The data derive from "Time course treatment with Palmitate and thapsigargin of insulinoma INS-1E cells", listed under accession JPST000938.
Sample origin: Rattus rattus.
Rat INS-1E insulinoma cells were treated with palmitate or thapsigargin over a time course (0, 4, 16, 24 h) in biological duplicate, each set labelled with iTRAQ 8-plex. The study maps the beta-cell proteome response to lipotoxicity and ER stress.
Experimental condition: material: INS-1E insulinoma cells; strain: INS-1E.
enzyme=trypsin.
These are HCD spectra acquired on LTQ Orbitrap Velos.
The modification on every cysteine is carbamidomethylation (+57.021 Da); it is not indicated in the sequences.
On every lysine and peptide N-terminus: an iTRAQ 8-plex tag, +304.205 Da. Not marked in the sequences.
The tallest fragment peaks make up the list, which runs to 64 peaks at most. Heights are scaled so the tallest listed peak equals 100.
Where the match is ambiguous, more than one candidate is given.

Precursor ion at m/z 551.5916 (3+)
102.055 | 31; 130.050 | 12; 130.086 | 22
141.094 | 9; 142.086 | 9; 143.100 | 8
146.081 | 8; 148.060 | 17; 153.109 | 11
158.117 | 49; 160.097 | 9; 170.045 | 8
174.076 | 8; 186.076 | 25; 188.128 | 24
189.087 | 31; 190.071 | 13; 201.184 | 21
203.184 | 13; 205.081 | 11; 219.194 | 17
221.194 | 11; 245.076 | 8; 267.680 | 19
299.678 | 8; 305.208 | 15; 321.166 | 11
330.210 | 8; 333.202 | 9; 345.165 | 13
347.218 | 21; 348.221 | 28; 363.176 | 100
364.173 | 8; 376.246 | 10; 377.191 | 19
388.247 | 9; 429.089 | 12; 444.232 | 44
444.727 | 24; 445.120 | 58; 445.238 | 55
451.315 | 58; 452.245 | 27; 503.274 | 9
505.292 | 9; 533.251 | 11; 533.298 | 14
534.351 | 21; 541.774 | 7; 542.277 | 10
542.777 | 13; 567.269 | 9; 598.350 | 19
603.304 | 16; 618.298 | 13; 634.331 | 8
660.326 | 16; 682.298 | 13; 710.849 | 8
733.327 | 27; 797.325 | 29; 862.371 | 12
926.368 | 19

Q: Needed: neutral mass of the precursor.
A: 1651.753 Da, which is the difference m/z − 1.00728 multiplied by 3.

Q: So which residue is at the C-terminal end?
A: Lysine (K)

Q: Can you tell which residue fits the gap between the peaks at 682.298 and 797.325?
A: A residue mass of 115.027, that of aspartate (D), matches the observed gap of 115.027.

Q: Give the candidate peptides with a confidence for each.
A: {"M[+15.9949]DDDEEM[+15.9949]K": "very strong"}

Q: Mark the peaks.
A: 451.315 -> y1; 598.350 -> y2; 299.678 -> y2^2; 452.245 -> b1; 567.269 -> b2; 682.298 -> b3; 797.325 -> b4; 926.368 -> b5; 534.351 -> y2-64; 267.680 -> y2-64^2; 503.274 -> b2-64; 618.298 -> b3-64; 733.327 -> b4-64; 862.371 -> b5-64; 102.055 -> immonium E; 305.208 -> tag ion

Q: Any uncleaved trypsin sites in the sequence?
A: No missed sites.

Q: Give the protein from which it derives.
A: ubiquitinyl hydrolase 1 (Usp9x, A0A0G2K2C7, Rattus norvegicus), residues 1915 to 1922 (other genes whose proteins hold it: 1).